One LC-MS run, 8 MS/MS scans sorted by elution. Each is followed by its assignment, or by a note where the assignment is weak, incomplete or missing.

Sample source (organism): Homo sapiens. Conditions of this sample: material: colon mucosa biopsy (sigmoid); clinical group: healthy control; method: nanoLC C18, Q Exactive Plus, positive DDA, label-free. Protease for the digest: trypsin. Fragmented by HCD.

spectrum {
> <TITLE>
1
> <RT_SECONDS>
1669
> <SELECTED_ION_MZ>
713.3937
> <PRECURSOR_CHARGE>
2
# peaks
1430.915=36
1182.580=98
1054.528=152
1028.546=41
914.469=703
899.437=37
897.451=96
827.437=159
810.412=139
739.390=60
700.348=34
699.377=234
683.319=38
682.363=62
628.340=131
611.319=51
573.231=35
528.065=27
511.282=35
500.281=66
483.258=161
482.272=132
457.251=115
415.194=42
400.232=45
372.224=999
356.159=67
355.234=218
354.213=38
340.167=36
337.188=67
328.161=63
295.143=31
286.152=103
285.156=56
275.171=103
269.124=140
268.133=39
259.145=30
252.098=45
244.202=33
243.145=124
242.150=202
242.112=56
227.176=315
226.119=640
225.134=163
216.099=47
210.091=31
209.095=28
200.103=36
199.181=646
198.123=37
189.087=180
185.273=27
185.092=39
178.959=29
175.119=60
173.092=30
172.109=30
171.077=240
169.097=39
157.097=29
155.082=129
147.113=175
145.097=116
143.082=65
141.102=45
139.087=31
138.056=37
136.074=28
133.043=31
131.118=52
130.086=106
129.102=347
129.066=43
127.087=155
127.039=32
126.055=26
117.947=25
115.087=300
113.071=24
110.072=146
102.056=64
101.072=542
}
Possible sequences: {"ILQR[+0.9840]SQAQQPQK": "almost certain, 99%"}
Protein's organism: Homo sapiens | Precursor neutral mass: 1424.773 Da
Ion assignments:
immonium Q	101.072
y1-H2O+	129.102
y1-NH3+	130.086
y1+	147.113
internal QA-CO	172.109
internal QP-CO	198.123
a2+	199.181
internal QA	200.103
internal SQ	216.099
internal QP	226.119
b2+	227.176
internal LQ	242.150
y2+	275.171
internal QR[+0.9840]	286.152
internal QAQ	328.161
y3-H2O+	354.213
b3+	355.234
y3+	372.224
internal SQAQ	415.194
y4-H2O+	482.272
y4-NH3+	483.258
y4+	500.281
y5-NH3+	611.319
y5+	628.340
y6+	699.377
y7-NH3+	810.412
y7+	827.437
y8+	914.469
y9-NH3+	1054.528
y10-NH3+	1182.580

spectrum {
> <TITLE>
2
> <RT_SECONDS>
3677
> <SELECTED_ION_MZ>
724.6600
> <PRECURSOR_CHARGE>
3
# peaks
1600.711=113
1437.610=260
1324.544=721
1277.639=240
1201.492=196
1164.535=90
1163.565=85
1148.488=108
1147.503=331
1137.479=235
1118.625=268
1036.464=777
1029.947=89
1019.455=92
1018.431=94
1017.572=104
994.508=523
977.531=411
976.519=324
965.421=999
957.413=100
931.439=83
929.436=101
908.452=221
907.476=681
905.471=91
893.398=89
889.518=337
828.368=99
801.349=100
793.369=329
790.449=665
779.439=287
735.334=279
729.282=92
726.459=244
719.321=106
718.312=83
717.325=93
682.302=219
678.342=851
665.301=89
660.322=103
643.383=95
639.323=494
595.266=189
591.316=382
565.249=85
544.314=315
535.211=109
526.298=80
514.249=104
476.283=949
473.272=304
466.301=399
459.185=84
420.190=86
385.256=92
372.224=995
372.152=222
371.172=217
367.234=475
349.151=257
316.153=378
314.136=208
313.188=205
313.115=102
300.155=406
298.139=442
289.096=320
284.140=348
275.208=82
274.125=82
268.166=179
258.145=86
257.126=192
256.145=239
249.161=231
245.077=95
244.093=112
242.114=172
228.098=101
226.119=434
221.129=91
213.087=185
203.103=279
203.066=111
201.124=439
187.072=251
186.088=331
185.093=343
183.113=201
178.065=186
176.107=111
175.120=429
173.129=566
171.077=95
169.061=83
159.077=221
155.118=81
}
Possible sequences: {"LSDAGQYLC[+57.0215]QAGDDSN[+0.9840]SNKK": "highly likely, 95%"}
Protein's organism: Homo sapiens | Precursor neutral mass: 2170.958 Da
Ion assignments:
a2+	173.129
b2-H2O+	183.113
b2+	201.124
internal DAG	244.093
internal AGQ	257.126
y2+	275.208
b3-H2O+	298.139
b3+	316.153
internal GQY	349.151
internal DAGQ	372.152
y3-NH3+	372.224
internal AGQY	420.190
y4+	476.283
internal QYLC[+57.0215]	565.249
y5+	591.316
y6-H2O+	660.322
y6+	678.342
b7-H2O+	717.325
b7-NH3+	718.312
y13++	719.321
b7+	735.334
y7+	793.369
y16++	893.398
y9+	965.421
y10-H2O+	1018.431
y19++	1029.947
y10+	1036.464
y11-NH3+	1147.503
y11+	1164.535
y12+	1324.544
y13+	1437.610
y14+	1600.711

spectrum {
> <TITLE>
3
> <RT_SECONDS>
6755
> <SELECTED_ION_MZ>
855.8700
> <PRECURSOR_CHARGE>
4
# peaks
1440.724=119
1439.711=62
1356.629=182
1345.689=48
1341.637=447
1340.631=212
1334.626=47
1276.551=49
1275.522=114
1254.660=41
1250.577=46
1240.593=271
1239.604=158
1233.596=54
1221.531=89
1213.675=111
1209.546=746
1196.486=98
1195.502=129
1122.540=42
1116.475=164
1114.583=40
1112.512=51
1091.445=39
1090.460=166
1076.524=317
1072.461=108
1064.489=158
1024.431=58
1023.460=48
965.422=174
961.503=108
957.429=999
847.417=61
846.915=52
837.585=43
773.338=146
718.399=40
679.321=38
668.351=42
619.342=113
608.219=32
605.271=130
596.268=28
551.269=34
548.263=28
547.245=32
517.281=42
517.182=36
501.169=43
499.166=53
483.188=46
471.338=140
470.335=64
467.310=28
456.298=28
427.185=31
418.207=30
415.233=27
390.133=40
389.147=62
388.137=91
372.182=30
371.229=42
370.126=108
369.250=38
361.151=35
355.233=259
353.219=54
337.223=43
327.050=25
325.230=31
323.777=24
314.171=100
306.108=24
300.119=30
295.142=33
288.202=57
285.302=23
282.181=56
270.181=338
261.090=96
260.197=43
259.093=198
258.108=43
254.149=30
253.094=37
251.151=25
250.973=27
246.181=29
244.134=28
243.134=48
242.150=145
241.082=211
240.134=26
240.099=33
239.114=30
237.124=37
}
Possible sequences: {"ALEEEEMEQVGQAEHLEEEHDPSPEEQDR selected as M+1": "highly likely, 90%"}
Protein's organism: Homo sapiens | Precursor neutral mass: 3419.451 Da (M+1 peak)
Ion assignments:
b3+	314.171
y3+	418.207
y4+	547.245
y10++	605.271
y6+	773.338
y8+	957.429
y9+	1072.461
y19++	1116.475
y21-NH3++	1221.531

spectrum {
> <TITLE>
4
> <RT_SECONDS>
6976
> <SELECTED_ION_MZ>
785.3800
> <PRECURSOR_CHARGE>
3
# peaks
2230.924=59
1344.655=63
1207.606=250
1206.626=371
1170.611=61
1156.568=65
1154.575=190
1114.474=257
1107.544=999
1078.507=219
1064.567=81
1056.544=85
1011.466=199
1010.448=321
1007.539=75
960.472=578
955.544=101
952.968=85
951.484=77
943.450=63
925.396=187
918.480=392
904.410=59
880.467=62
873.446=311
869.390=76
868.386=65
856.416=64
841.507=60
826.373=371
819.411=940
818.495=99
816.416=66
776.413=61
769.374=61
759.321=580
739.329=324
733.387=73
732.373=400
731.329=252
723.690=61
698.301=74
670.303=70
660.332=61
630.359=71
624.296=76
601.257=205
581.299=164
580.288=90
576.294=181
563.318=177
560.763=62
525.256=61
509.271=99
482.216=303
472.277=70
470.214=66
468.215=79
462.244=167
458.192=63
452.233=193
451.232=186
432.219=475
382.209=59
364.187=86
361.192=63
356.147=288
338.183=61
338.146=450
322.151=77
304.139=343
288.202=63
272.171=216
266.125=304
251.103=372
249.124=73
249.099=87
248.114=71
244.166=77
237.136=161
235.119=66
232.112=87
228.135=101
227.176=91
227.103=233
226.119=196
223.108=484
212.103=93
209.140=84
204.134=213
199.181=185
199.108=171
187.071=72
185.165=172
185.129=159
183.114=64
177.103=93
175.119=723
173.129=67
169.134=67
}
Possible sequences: {"SPHQGFMPGAHVFSGGVLDAADR selected as M+1": "highly likely, 90%"}
Protein's organism: Homo sapiens | Precursor neutral mass: 2353.118 Da (M+1 peak)
Ion assignments:
y1+	175.119
internal PGA	226.119
internal GAH	266.125
b3-H2O+	304.139
b3+	322.151
y4+	432.219
internal PGAHV	462.244
b9++	470.214
y6+	660.332
y8+	816.416
y9-NH3+	856.416
y9+	873.446
y10-NH3+	943.450
y10+	960.472
b10+	1010.448
y11+	1107.544
y12+	1206.626

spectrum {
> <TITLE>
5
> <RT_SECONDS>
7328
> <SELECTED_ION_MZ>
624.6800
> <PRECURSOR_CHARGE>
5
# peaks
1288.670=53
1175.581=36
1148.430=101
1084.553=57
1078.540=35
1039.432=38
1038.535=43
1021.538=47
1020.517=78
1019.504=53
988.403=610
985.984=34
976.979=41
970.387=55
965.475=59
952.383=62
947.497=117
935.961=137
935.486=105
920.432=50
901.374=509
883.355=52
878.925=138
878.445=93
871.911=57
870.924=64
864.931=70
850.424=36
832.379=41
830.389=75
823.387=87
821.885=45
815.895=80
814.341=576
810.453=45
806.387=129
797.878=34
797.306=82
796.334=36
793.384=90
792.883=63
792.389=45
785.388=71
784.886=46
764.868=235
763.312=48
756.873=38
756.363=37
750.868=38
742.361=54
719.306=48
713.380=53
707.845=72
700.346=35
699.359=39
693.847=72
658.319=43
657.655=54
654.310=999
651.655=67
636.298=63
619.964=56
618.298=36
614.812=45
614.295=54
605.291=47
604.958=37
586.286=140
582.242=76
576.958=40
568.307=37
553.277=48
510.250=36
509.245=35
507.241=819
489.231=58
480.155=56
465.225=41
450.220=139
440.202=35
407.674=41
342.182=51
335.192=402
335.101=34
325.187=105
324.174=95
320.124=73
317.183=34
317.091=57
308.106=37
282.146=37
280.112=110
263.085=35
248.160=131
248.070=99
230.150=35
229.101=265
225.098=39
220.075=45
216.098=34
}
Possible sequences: {"LPMPNLKDELHHSGWN[+0.9840]TC[+57.0215]SSC[+57.0215]FGDSTK": "highly likely, 85%", "LPMPNLKDELHHSGWNTC[+57.0215]SSC[+57.0215]FGDSTK selected as M+1": "less likely, 10%"}
A deamidated peptide is hard to tell from a heavier isotope of the unmodified one.
Protein's organism: Homo sapiens | Precursor neutral mass: 3118.364 Da
Ion assignments under the best match:
internal C[+57.0215]S-CO	220.075
internal HS	225.098
internal PM	229.101
y2-H2O+	230.150
internal C[+57.0215]S	248.070
y2+	248.160
internal C[+57.0215]F-CO	280.112
internal C[+57.0215]F	308.106
internal C[+57.0215]SS-H2O	317.091
y3-H2O+	317.183
internal FGD	320.124
b3-H2O+	324.174
internal PNL	325.187
internal C[+57.0215]SS	335.101
y3+	335.192
b3+	342.182
y7++	407.674
y4+	450.220
internal C[+57.0215]FGD	480.155
y5-H2O+	489.231
y5+	507.241
b5+	553.277
internal PNLKD	568.307
y6-H2O+	636.298
y6+	654.310
b14++	785.388
y7-H2O+	796.334
y7-NH3+	797.306
y7+	814.341
b15++	878.445
y8-H2O+	883.355
y8+	901.374
y9-H2O+	970.387
y9+	988.403
b9-H2O+	1020.517
b9+	1038.535
y10+	1148.430
b11+	1288.670

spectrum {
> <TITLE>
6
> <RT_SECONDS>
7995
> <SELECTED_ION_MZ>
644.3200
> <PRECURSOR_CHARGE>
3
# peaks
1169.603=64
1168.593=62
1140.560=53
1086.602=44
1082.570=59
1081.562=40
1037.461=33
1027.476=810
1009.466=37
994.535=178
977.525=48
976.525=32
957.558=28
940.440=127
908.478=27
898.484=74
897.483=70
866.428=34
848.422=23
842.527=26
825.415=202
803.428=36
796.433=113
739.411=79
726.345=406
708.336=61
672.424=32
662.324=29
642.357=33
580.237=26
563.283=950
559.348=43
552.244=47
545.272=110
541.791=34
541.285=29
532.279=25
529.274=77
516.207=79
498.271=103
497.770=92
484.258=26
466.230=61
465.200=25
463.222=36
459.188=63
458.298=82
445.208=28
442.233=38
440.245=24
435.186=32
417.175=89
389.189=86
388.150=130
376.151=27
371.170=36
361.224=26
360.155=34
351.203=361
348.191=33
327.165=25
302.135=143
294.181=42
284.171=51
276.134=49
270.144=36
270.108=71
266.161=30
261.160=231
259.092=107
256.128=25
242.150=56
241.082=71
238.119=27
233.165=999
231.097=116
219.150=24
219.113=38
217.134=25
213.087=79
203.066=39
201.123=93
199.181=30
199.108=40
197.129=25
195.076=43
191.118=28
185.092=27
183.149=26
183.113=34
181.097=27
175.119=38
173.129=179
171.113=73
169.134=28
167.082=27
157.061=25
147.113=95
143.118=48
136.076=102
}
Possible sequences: {"[+42.0106]-GDISTKFLSDVYPDGFK": "almost certain, 98%"}
Protein's organism: Homo sapiens | Precursor neutral mass: 1929.938 Da
Ion assignments:
immonium Y	136.076
y1+	147.113
internal PDG	270.108
y2+	294.181
internal SDV	302.135
internal FLS	348.191
y3+	351.203
internal YPD	376.151
internal PDGF	417.175
internal FLSD	463.222
internal SDVY	465.200
y4+	466.230
y5-H2O+	545.272
y5+	563.283
y6-H2O+	708.336
y6+	726.345
y7+	825.415
y8+	940.440
y9-H2O+	1009.466
y9+	1027.476
y10+	1140.560

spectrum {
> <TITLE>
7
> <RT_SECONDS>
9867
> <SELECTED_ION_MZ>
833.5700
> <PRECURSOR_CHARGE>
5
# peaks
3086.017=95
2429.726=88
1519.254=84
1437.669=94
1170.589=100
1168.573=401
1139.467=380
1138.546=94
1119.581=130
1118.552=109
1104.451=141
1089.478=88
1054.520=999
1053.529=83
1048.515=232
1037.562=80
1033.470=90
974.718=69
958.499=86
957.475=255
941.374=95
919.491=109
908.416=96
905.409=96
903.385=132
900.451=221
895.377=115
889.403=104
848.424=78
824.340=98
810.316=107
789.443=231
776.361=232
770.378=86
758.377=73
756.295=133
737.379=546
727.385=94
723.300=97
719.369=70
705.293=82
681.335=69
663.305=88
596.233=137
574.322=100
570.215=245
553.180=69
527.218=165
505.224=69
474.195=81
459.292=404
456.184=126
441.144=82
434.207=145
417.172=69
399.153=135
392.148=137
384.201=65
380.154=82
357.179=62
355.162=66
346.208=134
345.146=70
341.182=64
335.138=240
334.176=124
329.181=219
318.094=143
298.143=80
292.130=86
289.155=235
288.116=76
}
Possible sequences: {"AVYPEGDGNWANYNTFGSAEAATSDDYKNPGYYDIQAK selected as M+1": "about even, 50%", "AVYPEGDGNWANYN[+0.9840]TFGSAEAATSDDYKNPGYYDIQAK": "less likely, 15%", "AVYPEGDGNWAN[+0.9840]YNTFGSAEAATSDDYKNPGYYDIQAK": "less likely, 15%", "AVYPEGDGNWANYNTFGSAEAATSDDYKN[+0.9840]PGYYDIQAK": "less likely, 10%"}
Protein's organism: Homo sapiens | Precursor neutral mass: 4162.814 Da (M+1 peak)
Ion assignments under the best match:
internal FGS	292.130
internal SDD	318.094
y3-NH3+	329.181
b3+	334.176
y3+	346.208
internal DIQ	357.179
internal PEGD	399.153
y4+	459.292
internal PEGDGN	570.215
y5+	574.322
internal PGYYD	596.233
y6-H2O+	719.369
y6+	737.379
y7+	900.451
b9+	903.385
y8+	957.475
y9+	1054.520
b10+	1089.478
y10+	1168.573

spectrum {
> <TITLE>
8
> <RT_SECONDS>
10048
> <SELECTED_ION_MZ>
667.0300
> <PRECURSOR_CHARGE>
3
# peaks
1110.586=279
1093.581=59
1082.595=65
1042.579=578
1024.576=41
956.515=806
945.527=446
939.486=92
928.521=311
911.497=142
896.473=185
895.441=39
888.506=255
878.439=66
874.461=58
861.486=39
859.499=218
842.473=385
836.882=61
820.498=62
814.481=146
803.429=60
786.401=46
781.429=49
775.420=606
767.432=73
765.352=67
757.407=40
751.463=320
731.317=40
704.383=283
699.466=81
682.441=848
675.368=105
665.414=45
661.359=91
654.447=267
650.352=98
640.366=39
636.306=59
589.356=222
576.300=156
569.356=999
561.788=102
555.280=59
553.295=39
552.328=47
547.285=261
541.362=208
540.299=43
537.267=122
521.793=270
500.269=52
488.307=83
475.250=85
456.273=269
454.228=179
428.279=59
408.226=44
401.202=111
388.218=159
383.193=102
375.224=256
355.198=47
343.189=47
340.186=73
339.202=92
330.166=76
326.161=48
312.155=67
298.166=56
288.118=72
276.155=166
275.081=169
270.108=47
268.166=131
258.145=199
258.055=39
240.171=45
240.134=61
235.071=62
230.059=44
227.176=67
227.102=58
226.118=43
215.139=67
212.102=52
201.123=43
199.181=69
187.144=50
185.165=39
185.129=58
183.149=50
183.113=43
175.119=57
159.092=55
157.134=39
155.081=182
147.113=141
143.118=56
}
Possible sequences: {"RWLLLC[+57.0215]NPGLADTIVEK selected as M+1": "highly likely, 90%"}
Protein's organism: Homo sapiens | Precursor neutral mass: 1998.068 Da (M+1 peak)
Ion assignments:
y1+	147.113
internal PG	155.081
internal LA-CO	157.134
immonium W	159.092
internal LA	185.129
internal TI-CO	187.144
internal LL-CO	199.181
internal NP	212.102
internal TI	215.139
internal LL	227.176
y2-H2O+	258.145
internal PGL	268.166
internal ADT-H2O	270.108
internal C[+57.0215]N	275.081
y2+	276.155
internal ADT	288.118
internal DTI-H2O	312.155
b2-NH3+	326.161
internal DTI	330.166
internal PGLA	339.202
b2+	343.189
y3+	375.224
y7++	388.218
internal LADT	401.202
a3+	428.279
internal PGLAD	454.228
b3+	456.273
y4+	488.307
y10++	521.793
a4+	541.362
b9-NH3++	547.285
b4-NH3+	552.328
internal PGLADT	555.280
b4+	569.356
y5+	589.356
a5+	654.447
b5-NH3+	665.414
b5+	682.441
y6+	704.383
y7-H2O+	757.407
y7+	775.420
b14-H2O++	803.429
a6+	814.481
b6+	842.473
y8+	888.506
a7+	928.521
b7-NH3+	939.486
y9+	945.527
b7+	956.515
y10-H2O+	1024.576
y10+	1042.579
a9+	1082.595
b9+	1110.586
Probable co-eluting peptide: IPEISIQDMTAQVTSPSGK, 3+, precursor 668.01. Ions: b3+ 340.186, y5+ 475.250, y6+ 576.300, y7+ 675.368, y9+ 874.461, b8+ 896.473